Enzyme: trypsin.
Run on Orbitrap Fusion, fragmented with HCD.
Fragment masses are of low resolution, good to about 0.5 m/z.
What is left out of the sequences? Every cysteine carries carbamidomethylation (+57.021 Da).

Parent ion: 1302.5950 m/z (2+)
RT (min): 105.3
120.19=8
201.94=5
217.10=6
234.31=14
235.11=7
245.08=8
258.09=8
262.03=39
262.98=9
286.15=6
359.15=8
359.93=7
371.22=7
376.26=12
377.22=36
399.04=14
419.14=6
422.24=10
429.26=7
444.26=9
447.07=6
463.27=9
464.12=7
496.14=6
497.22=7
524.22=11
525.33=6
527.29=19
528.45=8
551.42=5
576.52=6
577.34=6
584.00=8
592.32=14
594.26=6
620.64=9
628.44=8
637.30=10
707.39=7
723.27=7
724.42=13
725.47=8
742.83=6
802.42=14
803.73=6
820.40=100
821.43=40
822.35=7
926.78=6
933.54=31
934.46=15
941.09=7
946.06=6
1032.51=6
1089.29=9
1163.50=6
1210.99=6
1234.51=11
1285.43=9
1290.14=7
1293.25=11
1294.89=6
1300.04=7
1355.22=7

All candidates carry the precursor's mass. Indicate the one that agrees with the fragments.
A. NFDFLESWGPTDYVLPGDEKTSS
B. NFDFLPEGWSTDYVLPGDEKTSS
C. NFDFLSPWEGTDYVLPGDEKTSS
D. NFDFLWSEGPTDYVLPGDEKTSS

Candidate C, NFDFLSPWEGTDYVLPGDEKTSS. Ion types: b and y; matched: 11 for A, 11 for B, 13 for C and 11 for D.

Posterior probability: 99%
Assigned peaks:
y4: 422.24
y5: 551.42
y7: 723.27
y8: 820.40
y9: 933.54
y10: 1032.51
y17^2+: 941.09
b2: 262.03
b3: 377.22
b4: 524.22
b5: 637.30
b6: 724.42
y8-H2O: 802.42
b2-NH3: 245.08
b3-H2O: 359.15
b6-NH3: 707.39
Imm-F: 120.19
b6 isotope: 725.47
y9 isotope: 934.46